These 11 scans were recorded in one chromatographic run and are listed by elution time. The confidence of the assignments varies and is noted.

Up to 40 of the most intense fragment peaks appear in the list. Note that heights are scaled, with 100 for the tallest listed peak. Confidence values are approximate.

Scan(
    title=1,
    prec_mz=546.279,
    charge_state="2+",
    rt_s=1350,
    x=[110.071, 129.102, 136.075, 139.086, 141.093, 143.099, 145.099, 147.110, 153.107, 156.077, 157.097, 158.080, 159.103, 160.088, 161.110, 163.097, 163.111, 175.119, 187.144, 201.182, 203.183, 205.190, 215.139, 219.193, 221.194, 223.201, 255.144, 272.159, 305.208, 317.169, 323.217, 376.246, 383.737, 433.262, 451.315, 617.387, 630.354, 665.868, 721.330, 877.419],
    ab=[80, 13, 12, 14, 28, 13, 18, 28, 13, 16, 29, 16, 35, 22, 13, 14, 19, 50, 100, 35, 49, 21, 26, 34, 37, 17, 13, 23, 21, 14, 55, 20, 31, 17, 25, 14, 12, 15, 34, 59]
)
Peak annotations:
- y1, 175.119
- y6, 721.330
- y8, 877.419
- b2, 215.139
- b3, 272.159
- y2-NH3, 255.144
- a2, 187.144
What it could be:
- TLGVTTC[Carbamidomethyl]SPR (confidence 0.55)

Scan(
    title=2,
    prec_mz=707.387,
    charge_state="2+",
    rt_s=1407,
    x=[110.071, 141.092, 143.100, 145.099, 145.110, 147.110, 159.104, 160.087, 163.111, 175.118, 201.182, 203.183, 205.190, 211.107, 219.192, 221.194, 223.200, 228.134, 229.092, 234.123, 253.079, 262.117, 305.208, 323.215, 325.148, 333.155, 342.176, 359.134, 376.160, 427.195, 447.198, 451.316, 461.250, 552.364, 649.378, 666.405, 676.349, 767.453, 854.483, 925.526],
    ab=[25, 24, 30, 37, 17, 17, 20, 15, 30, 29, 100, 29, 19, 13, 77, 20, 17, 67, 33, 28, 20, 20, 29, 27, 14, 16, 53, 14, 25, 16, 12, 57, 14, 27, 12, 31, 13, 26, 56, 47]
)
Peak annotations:
- y1, 451.316
- y2, 552.364
- y3, 666.405
- y4, 767.453
- y5, 854.483
- y6, 925.526
- b2, 228.134
- b3, 342.176
- y3-NH3, 649.378
- b2-NH3, 211.107
- b3-NH3, 325.148
- internal NFA, 333.155
- internal NNF, 376.160
- internal NNFA, 447.198
What it could be:
- INNFASTNTK[iTRAQ8plex] (confidence 0.99)

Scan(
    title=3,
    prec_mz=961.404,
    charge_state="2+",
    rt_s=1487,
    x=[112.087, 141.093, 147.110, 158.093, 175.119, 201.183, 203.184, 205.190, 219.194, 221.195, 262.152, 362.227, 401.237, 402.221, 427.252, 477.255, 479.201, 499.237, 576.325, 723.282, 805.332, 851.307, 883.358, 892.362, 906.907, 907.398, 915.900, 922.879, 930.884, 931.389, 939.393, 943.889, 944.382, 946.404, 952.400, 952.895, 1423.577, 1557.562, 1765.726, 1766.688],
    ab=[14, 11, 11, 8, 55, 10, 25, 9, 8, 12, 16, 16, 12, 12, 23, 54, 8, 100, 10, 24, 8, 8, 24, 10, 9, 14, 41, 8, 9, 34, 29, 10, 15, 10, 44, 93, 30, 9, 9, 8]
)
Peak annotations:
- y1, 175.119
- y2, 262.152
- y4, 479.201
- y6, 805.332
- y7, 892.362
- y12, 1423.577
- b2, 499.237
- y1-NH3, 158.093
- prec-H2O^2+, 952.400
- prec-NH3^2+, 952.895
- immonium R-NH3, 112.087
What it could be:
- [iTRAQ8plex]-GDVC[Carbamidomethyl]TGNSYYGC[Carbamidomethyl]SR and a sodium ion in place of a proton (+21.982 Da), position not fixed by the fragments (confidence 0.90)

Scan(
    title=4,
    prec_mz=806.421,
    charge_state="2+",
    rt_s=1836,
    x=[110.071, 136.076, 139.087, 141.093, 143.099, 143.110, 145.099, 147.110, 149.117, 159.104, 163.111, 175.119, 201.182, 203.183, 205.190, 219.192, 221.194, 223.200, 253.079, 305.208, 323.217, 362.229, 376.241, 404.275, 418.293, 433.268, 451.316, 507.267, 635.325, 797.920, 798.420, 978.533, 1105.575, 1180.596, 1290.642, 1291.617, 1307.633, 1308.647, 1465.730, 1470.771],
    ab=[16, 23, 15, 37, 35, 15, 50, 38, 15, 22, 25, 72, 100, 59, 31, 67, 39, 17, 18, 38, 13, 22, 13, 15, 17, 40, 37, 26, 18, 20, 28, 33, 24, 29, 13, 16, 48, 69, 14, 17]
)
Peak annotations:
- y1, 175.119
- y9, 1105.575
- b2, 507.267
- prec-NH3^2+, 797.920
- immonium Y, 136.076
- prec-NH3^2+ isotope, 798.420
What it could be:
- [iTRAQ8plex]-SDANQINNLYR (confidence 0.30)

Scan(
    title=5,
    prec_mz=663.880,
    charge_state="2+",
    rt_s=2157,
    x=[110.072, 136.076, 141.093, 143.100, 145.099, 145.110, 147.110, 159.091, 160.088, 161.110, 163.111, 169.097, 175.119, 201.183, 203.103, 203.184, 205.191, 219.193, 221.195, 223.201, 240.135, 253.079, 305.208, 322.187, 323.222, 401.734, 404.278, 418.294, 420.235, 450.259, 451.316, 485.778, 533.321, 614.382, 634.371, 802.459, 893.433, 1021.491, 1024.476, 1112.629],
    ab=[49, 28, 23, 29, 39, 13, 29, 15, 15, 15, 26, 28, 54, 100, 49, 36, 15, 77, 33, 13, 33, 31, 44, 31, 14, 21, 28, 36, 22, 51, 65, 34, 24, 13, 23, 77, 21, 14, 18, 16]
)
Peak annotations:
- b1, 404.278
- b2, 533.321
- b3, 634.371
- b5, 802.459
- b9, 1112.629
What it could be:
- [iTRAQ8plex]-VETPAPAAAVP (confidence 0.75)

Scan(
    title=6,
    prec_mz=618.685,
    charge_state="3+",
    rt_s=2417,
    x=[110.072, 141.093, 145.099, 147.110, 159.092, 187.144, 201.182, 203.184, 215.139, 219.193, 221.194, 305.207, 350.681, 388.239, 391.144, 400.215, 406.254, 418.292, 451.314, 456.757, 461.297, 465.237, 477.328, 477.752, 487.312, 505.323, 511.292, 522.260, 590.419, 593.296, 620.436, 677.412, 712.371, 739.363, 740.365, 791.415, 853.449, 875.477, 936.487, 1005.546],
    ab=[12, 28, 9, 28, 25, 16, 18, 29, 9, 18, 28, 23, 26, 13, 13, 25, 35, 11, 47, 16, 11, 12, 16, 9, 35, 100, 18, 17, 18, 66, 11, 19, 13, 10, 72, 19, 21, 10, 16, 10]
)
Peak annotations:
- y1, 451.314
- b3^2+, 350.681
- b4^2+, 400.215
- b5^2+, 456.757
- a1, 406.254
- immonium H, 110.072
What it could be:
- [iTRAQ8plex]-EHEVIMMINK[iTRAQ8plex] with an M+2 precursor (confidence 0.30)
- [iTRAQ8plex]-C[Carbamidomethyl]GRRPNSRDK[iTRAQ8plex] (confidence 0.05)
More than one sequence is compatible with the scan.

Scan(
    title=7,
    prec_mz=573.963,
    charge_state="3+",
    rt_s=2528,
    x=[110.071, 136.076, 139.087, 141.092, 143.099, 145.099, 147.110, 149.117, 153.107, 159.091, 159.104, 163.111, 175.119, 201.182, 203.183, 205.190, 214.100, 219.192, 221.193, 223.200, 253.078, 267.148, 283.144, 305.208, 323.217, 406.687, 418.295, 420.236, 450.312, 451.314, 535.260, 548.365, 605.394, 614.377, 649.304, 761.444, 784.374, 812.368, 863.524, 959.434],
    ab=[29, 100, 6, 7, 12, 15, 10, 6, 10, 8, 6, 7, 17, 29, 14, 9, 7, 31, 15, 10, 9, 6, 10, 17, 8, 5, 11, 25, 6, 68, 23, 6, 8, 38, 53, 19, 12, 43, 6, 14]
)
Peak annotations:
- y1, 451.314
- y2, 614.377
- y3, 761.444
- b1, 420.236
- b2, 535.260
- b3, 649.304
- b4, 812.368
- b5, 959.434
- a4, 784.374
- immonium Y, 136.076
- intact tag, 305.208
What it could be:
- [iTRAQ8plex]-DN[Deamidated]NYFFYK[iTRAQ8plex] (confidence 0.95)

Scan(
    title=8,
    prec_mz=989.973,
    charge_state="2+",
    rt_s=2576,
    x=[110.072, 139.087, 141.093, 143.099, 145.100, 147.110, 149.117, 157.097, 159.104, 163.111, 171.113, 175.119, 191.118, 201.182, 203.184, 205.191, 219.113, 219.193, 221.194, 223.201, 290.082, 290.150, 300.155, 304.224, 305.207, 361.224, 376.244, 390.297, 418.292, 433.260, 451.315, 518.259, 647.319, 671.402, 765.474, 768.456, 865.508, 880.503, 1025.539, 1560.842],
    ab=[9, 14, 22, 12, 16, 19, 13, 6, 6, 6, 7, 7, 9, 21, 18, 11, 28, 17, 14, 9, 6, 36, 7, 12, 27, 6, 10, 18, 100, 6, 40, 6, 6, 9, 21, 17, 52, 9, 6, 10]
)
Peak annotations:
- y1, 451.315
- y3, 671.402
- y4, 768.456
- y5, 865.508
- y6, 1025.539
- b2, 219.113
- b3, 290.150
- b5, 518.259
- b6-H2O, 647.319
- a2, 191.118
- internal AVE, 300.155
What it could be:
- AFAVEFC[Carbamidomethyl]EC[Carbamidomethyl]PPGYK[iTRAQ8plex] (confidence 0.99)

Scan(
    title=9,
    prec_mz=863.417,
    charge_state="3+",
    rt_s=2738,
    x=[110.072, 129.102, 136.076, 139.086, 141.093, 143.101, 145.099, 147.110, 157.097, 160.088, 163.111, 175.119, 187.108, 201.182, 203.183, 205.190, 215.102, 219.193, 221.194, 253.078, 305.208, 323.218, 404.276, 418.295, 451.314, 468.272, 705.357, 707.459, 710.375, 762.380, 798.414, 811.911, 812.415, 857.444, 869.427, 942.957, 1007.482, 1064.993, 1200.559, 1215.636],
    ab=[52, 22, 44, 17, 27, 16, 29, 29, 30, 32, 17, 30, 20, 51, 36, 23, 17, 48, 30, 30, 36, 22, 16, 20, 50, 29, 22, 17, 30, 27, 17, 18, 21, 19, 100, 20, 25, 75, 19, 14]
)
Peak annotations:
- b1, 468.272
- b4, 710.375
- b5, 857.444
- b10^2+, 705.357
- b11^2+, 762.380
- b12^2+, 811.911
- b13^2+, 869.427
- b14^2+, 942.957
- b15^2+, 1007.482
- b16^2+, 1064.993
- b19^2+, 1200.559
- immonium Y, 136.076
- b12^2+ isotope, 812.415
What it could be:
- [iTRAQ8plex]-YGGQFPSRPDNVDFEDVDGVA (confidence 0.99)

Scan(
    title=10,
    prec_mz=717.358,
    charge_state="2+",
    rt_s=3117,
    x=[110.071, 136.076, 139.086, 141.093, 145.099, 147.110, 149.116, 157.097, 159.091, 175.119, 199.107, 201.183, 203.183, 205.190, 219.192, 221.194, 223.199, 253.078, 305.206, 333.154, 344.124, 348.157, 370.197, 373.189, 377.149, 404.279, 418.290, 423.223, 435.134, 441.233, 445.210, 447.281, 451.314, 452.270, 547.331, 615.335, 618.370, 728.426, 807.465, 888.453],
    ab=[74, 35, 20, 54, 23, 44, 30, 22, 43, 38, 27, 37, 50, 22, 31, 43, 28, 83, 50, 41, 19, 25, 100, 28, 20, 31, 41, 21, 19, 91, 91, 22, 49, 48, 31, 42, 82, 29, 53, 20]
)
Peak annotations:
- y3, 348.157
- y4, 445.210
- b2, 615.335
- b3, 728.426
- b4, 888.453
- immonium Y, 136.076
What it could be:
- [iTRAQ8plex]-FYLC[Carbamidomethyl]TPPTM (confidence 0.80)

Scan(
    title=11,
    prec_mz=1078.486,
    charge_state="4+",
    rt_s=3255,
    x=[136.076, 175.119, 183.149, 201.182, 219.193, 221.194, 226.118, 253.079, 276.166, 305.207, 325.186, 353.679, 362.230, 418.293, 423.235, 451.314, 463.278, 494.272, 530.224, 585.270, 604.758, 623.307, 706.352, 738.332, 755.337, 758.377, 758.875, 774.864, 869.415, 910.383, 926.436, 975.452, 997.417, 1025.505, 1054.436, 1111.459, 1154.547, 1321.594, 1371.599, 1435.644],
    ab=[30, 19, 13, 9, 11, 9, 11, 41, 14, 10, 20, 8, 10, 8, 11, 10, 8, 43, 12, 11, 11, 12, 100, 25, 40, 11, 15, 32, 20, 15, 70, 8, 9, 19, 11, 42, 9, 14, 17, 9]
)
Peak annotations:
- y1, 175.119
- y2, 276.166
- y3, 423.235
- y4, 494.272
- y6, 706.352
- y6^2+, 353.679
- y7, 869.415
- y8, 926.436
- y9, 1025.505
- y10, 1154.547
- y12, 1371.599
- b1, 362.230
- b2, 463.278
- b3, 623.307
- b4, 738.332
- b6, 910.383
- b7, 997.417
- b8, 1054.436
- b9, 1111.459
- b11, 1321.594
- b12, 1435.644
- internal PLN, 325.186
- immonium Y, 136.076
What it could be:
- [iTRAQ8plex]-GTC[Carbamidomethyl]N[Deamidated]GDSGGPLNLNGM[Oxidation]TYGITSFGSSAGC[Carbamidomethyl]EVGYPDAFTR with an M+2 precursor (confidence 0.90)

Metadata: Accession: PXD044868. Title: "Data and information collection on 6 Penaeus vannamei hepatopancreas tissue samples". Sample from Penaeus vannamei. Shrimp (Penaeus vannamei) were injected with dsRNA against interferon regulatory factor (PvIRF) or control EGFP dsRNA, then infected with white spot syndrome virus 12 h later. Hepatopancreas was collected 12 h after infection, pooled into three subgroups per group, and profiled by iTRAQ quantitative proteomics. Experimental condition: material: hepatopancreas; treatment: white spot syndrome virus infection; time: 12 h post infection. Enzyme: trypsin. Source instrument: Q Exactive HF.